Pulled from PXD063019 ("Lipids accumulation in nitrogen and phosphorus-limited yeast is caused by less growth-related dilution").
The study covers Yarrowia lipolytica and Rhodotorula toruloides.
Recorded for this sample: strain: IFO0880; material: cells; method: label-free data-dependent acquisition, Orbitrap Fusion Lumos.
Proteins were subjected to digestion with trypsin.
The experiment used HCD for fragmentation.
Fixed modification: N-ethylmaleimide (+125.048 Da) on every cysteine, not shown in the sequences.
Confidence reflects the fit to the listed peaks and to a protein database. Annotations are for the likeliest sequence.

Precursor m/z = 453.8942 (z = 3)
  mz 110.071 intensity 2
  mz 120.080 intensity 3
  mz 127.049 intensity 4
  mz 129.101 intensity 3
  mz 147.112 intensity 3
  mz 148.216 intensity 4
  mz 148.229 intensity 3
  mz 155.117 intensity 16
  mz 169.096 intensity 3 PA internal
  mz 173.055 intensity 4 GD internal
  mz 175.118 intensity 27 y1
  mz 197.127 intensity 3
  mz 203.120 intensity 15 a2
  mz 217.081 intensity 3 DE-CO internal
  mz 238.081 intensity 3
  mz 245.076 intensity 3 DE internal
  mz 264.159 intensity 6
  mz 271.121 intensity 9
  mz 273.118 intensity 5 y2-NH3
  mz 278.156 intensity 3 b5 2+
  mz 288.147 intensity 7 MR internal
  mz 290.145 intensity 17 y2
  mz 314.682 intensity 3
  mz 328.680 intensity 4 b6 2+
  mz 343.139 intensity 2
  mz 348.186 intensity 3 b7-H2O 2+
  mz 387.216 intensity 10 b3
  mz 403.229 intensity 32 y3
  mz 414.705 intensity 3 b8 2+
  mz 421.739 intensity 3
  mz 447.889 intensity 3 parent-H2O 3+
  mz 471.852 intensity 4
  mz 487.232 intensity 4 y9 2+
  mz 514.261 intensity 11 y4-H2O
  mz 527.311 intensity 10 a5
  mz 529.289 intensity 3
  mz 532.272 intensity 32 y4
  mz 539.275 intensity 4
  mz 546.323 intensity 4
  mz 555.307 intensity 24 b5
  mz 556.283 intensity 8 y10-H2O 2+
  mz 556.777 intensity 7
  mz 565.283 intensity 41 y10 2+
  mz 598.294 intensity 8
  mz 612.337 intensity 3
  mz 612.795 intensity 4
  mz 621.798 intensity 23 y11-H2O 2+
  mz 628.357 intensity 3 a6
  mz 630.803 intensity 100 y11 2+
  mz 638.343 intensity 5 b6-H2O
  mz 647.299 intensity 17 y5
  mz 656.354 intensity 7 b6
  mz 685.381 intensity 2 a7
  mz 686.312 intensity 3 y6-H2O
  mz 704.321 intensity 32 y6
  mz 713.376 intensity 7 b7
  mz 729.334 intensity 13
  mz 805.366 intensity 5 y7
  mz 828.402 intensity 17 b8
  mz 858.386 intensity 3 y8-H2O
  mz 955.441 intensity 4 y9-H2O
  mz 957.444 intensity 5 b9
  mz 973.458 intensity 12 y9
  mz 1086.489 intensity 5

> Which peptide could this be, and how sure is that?
VMRPATGDELDR
Probability correct: 99%